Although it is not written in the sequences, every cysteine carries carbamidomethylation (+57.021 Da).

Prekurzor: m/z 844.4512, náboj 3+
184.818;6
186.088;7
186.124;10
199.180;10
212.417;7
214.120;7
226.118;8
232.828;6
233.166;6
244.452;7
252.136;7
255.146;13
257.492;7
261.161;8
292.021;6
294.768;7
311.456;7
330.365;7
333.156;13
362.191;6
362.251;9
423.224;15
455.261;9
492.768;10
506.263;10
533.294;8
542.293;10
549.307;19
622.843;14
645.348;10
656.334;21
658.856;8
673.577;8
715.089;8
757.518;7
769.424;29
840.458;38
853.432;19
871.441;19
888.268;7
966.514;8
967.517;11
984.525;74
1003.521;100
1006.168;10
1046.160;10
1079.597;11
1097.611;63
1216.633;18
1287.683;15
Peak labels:
255.146  y2
455.261  y4
656.334  y6
769.424  y7
840.458  y8
1003.521  y9
1216.633  y11
871.441  b8
984.525  b9
1097.611  b10
423.224  b4-18
853.432  b8-18
966.514  b9-18
1079.597  b10-18
186.088  int AN
186.124  int NV-28
214.120  int NV
233.166  int LF-28
261.161  int LF
333.156  int FAN
Sequence: EPLTTTDLILFANVYALNSSLVH [near certain]
Modified residues: none | Theoretical neutral mass: 2530.3319 Da | Error: -0.1 ppm | Bonds covered: 10 of 22 | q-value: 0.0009 | Cleavage: one end was not made by the enzyme

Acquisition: The origin of the sample is Saccharomyces cerevisiae. Sample details: material: affinity pull-down eluate. Digestion: trypsin. Note that the instrument was Orbitrap Fusion Lumos. Fragment peaks have been charge-reduced to 1+ wherever their charge could be determined.